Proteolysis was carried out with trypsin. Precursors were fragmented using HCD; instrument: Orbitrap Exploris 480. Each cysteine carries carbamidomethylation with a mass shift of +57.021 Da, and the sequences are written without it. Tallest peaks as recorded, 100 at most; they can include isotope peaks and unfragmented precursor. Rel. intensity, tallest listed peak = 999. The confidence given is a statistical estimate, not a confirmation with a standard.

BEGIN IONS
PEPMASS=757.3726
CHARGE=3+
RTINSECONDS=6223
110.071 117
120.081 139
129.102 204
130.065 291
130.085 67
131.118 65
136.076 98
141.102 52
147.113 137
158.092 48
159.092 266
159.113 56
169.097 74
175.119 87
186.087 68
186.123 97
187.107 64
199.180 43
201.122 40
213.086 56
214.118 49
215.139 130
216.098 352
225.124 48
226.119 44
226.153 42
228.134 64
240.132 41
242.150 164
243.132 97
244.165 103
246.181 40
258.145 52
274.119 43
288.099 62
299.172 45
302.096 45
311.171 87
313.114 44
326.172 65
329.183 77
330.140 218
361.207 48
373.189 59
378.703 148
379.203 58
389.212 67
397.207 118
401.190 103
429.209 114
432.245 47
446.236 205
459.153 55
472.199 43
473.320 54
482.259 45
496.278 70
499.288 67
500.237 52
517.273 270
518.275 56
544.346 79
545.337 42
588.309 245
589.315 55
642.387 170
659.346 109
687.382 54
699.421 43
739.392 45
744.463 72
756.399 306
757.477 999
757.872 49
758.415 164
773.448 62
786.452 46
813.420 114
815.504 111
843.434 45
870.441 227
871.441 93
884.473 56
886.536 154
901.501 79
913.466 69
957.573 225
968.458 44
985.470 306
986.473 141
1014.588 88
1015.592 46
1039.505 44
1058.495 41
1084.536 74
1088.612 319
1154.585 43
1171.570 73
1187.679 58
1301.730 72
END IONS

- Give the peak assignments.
  147.113 y1 +K, 389.212 y4 +GGQ, 446.236 y5 +G, 517.273 y6 +A, 588.309 y7 +A, 659.346 y8 +A, 378.703 y9(2+) +P, 813.420 y10 +G, 870.441 y11 +G, 985.470 y12 +D, 1084.536 y13 +V, 1171.570 y14 +S, 242.150 b2 +IQ, 329.183 b3 +S, 499.288 b5 +LG, 913.466 b9, 129.102 y1-H2O, 130.085 y1-NH3, 258.145 y2-NH3, 429.209 y5-NH3, 225.124 b2-NH3, 311.171 b3-H2O, 482.259 b5-NH3, 186.087 internal-AGG, 214.118 internal-AAA, 226.119 internal-GPA, 228.134 internal-GLG, 240.132 internal-PAA, 302.096 internal-GED, 373.189 internal-WSV, 159.092 immonium W, 379.203 y9(2+)+i, 518.275 y6+i, 589.315 y7+i, 871.441 y11+i, 986.473 y12+i

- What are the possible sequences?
  * IQSLGLGEDWSVDGGPAAAGGGQK | very strong

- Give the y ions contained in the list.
  y1, y4, y5, y6, y7, y8, y9, y10, y11, y12, y13 and y14.